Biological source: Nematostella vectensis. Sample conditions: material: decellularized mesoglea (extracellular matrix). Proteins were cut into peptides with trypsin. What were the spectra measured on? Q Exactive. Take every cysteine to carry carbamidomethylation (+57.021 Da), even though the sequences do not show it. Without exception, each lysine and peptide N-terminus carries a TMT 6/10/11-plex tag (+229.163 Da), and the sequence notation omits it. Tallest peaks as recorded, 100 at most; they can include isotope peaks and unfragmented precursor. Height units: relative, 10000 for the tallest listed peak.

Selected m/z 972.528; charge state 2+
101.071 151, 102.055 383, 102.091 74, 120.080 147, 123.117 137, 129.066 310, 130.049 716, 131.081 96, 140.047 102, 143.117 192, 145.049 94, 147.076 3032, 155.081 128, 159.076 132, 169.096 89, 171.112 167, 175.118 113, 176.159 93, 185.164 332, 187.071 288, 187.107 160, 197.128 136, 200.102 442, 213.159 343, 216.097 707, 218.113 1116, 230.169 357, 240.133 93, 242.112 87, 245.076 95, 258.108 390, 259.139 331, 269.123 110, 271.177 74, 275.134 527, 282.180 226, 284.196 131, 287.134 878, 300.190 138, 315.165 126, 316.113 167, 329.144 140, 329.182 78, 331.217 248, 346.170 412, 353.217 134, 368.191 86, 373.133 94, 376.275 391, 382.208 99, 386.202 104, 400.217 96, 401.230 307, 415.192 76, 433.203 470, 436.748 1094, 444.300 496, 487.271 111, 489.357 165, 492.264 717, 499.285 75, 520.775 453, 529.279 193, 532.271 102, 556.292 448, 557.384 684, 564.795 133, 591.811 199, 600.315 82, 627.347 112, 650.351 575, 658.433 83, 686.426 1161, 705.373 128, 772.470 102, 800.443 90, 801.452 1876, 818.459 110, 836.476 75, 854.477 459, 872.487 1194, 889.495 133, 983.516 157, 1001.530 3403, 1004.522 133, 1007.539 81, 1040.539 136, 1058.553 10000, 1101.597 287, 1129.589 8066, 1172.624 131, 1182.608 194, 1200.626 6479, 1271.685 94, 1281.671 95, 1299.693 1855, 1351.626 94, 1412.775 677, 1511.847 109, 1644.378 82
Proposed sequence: TILEDAEGAAVLVSAGAQ - 0.99
Modified residues: only the fixed ones; Formula: C81[13C]4H143N20[15N]O30; Intensity explained: 84%; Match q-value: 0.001
Peak assignments: 101.071 is imm Q; 102.055 is imm E; 129.066 is y1-18; 131.081 is int SA-28; 143.117 is int AV-28; 147.076 is y1; 159.076 is int SA; 169.096 is int VS-18; 171.112 is int AV; 185.164 is int VL-28; 187.071 is int DA; 187.107 is int VS; 200.102 is y2-18; 213.159 is int VL; 216.097 is int SAG; 218.113 is y2; 230.169 is intact tag; 245.076 is int ED; 258.108 is y3-17; 275.134 is y3; 282.180 is int LVS-18; 284.196 is int AVL; 287.134 is int SAGA; 300.190 is int LVS; 315.165 is int VSAG; 316.113 is int EDA; 329.144 is y4-17; 331.217 is b1; 346.170 is y4; 373.133 is int DAEG; 415.192 is y5-18; 433.203 is y5; 444.300 is b2; 532.271 is y6; 557.384 is b3; 627.347 is y7-18; 658.433 is a4; 686.426 is b4; 801.452 is b5; 854.477 is b6-18; 872.487 is b6; 983.516 is b7-18; 1001.530 is b7; 1040.539 is b8-18; 1058.553 is b8; 1101.597 is a9; 1129.589 is b9; 1172.624 is a10; 1182.608 is b10-18; 1200.626 is b10; 1299.693 is b11; 1412.775 is b12; 1511.847 is b13